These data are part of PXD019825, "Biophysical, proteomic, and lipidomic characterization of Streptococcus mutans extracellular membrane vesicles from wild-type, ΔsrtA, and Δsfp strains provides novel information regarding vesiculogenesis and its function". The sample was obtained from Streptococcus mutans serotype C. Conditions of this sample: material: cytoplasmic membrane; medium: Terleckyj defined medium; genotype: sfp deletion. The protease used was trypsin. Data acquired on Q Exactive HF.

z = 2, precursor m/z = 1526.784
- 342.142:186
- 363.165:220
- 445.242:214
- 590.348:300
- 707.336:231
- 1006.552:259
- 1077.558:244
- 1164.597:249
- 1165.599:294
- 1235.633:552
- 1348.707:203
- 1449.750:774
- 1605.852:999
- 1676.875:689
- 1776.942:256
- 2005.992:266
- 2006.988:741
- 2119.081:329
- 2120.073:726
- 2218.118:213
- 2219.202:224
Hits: {"SNTGIYAQVIDDVAGVTLASASTLDKEVSK": "probable"}
Modifications: none
Monoisotopic mass: 3051.5612 Da
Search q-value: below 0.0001
Protein match: Large ribosomal subunit protein uL18 (rplR, Q8DS29)
Identified fragments:
342.14: b4-H2O
363.17: internal YAQ
590.35: y5
707.34: b7
1006.55: y9
1077.56: y10
1164.60: y11
1165.60: y11+i
1235.63: y12
1348.71: y13
1449.75: y14
1605.85: y16
1676.88: y17
2005.99: y20
2119.08: y21
2120.07: y21+i
2218.12: b23-NH3